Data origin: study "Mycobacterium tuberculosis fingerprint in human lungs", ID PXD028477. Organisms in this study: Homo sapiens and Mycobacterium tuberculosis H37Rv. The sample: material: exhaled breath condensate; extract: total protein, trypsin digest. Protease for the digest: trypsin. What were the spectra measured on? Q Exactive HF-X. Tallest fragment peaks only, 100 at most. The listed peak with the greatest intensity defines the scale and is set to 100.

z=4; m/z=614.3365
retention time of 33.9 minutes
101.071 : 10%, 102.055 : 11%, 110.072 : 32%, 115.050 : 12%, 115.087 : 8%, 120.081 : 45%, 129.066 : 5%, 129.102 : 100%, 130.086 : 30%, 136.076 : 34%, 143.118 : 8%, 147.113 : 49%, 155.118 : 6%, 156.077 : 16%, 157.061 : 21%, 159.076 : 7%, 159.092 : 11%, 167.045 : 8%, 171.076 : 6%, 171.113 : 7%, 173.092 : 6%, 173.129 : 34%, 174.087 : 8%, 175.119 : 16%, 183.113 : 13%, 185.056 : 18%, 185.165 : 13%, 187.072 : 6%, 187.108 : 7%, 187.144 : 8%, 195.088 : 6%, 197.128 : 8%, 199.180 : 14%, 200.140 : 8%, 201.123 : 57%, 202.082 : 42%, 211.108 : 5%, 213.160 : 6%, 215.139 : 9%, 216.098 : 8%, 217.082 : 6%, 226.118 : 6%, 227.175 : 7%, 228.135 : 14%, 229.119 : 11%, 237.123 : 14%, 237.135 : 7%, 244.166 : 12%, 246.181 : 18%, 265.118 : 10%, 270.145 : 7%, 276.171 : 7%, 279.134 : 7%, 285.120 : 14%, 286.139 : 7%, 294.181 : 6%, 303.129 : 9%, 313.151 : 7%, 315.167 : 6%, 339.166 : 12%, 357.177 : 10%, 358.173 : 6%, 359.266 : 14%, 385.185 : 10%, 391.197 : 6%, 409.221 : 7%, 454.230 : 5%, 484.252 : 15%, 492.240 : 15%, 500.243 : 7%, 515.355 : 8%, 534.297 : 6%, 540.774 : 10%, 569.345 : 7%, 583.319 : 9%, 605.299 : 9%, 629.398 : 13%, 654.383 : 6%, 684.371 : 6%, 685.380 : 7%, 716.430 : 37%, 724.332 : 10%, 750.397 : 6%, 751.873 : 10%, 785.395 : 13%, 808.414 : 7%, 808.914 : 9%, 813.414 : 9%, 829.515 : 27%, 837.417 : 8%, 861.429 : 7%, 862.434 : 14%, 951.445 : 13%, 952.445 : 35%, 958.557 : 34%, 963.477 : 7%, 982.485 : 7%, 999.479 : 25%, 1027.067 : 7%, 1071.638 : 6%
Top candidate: SNTVASLHTEKNTLELSNGVIVK
How sure: 99%
Next best: nothing close
PTMs: none; Intensity explained: 37%; Backbone bonds with an ion: 12 of 22; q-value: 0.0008; Protein match: Apolipoprotein B-100 (APOB, P04114); Protein's organism: Homo sapiens
Ions assigned: 147.113 y_1 | 246.181 y_2 | 359.266 y_3 | 515.355 y_5 | 629.398 y_6 | 716.430 y_7 | 829.515 y_8 | 958.557 y_9 | 1071.638 y_10 | 1027.067 y_19^2 | 202.082 b_2 | 303.129 b_3 | 813.414 b_15^2 | 129.102 y_1-H2O | 130.086 y_1-NH3 | 185.056 b_2-NH3 | 285.120 b_3-H2O | 174.087 a_2 | 315.167 NTV internal | 358.173 SNGV internal | 409.221 ASLH internal | 102.055 E immonium | 110.072 H immonium